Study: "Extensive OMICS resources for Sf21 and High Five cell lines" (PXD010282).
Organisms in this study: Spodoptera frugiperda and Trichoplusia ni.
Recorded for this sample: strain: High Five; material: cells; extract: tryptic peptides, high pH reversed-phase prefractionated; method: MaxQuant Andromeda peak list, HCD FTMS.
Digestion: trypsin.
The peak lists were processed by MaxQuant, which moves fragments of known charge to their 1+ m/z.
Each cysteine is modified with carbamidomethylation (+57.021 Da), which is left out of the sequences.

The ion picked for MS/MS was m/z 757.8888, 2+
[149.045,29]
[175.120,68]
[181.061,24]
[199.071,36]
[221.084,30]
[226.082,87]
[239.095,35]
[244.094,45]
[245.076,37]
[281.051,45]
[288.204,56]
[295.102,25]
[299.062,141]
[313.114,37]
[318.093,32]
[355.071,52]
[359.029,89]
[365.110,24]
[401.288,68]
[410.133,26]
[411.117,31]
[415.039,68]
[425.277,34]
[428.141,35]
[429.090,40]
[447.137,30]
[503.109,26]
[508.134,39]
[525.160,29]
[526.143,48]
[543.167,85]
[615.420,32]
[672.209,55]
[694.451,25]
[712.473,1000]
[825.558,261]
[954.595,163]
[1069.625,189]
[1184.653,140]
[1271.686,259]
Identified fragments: y1 +R 175.120; y2 +I 288.204; y3 +I 401.288; y5 +TL 615.420; y6 +P 712.473; y7 +L 825.558; y8 +E 954.595; y9 +D 1069.625; y10 +D 1184.653; y11 +S 1271.686; b2 +EN 244.094; b2-H2O 226.082; b3-H2O 313.114; b4-H2O 428.141; b5-H2O 543.167; b6-H2O 672.209; internal-DE 245.076; internal-SDD 318.093; internal-LPTL 425.277; internal-SDDE 447.137
Interpretation: ENSDDELPTLIIR
Match confidence: moderate, 75%
Runners-up: ENSDDEIPTLIIR (very low, 25%)
Mass alone cannot separate the I and L versions.
Precursor neutral mass: 1513.763 Da